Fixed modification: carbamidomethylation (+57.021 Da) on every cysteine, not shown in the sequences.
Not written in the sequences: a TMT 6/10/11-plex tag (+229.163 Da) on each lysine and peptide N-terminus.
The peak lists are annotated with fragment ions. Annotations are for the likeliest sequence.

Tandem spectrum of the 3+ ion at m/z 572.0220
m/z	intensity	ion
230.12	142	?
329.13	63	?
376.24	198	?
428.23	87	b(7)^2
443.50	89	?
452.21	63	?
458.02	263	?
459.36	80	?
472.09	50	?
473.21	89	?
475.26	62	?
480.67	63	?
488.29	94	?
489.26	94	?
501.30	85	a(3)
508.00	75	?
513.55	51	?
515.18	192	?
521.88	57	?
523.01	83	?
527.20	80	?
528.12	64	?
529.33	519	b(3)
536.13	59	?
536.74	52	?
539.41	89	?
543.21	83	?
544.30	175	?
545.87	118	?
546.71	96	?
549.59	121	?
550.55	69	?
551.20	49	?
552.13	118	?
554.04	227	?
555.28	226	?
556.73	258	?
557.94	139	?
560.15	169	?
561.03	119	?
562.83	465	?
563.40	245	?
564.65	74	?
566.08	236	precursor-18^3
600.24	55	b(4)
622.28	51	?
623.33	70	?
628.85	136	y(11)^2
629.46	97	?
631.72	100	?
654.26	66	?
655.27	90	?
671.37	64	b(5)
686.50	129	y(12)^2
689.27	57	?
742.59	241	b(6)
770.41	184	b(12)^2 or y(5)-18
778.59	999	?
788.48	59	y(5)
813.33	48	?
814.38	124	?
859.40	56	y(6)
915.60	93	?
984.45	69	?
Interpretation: LDAAAALAAANKR
Posterior probability: 0.99
Could also be: none in contention
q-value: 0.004
Protein: Glycine--tRNA ligase beta subunit (glyS, P00961)
Position in protein: 573-585
Organism: Escherichia coli
Residues the ladder does not order: A9-R13

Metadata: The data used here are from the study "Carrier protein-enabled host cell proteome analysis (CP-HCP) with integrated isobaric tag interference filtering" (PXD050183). The sample is from Escherichia coli. Sample conditions: strain: DH5-alpha; material: cell lysate digest; medium: LB broth. The protease used was trypsin. Data were collected with CID fragmentation on Orbitrap Fusion. Fragment m/z values are accurate only to about 0.5.